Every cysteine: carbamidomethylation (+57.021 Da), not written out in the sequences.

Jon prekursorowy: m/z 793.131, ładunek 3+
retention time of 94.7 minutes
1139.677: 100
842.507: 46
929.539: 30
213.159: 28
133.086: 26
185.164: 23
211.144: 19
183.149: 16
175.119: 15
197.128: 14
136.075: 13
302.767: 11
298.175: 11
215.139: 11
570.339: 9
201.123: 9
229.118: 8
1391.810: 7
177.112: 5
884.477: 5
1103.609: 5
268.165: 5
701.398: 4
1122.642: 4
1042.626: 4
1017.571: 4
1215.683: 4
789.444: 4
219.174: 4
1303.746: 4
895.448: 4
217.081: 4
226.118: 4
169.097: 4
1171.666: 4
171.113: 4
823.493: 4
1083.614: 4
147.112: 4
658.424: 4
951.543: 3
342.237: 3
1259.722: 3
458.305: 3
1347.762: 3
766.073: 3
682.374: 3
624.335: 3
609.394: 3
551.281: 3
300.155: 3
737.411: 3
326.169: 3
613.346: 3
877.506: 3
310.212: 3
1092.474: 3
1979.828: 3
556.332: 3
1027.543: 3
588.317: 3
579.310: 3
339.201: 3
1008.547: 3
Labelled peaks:
y11 1139.68
y8 842.51
y9 929.54
b2 213.16
a2 185.16
PL internal 211.14
PL-28 internal 183.15
y1 175.12
VP internal 197.13
TVP internal 298.18
IT internal 215.14
y11^2 570.34
TV internal 201.12
GPL internal 268.17
y11-17 1122.64
y10 1042.63
y21-18^2 1017.57
IG internal 171.11
b8 823.49
y6 658.42
b10 951.54
y4 458.31
VPL internal 310.21
b5 556.33
GPLA internal 339.20
Call: LVITEGPLAGSTVPLSPSSIIIGR
Posterior probability: 99%
Formula: C107H185N27O33
Backbone bonds with an ion: 11 of 23
Observed mass: 2376.371 Da

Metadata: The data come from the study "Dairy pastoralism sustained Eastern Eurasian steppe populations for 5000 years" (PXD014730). Experimental condition: organism: Homo sapiens (ancient); material: dental calculus; extract: demineralized, SP3 protein extraction. Protease used: trypsin. Instrument of acquisition: Q Exactive.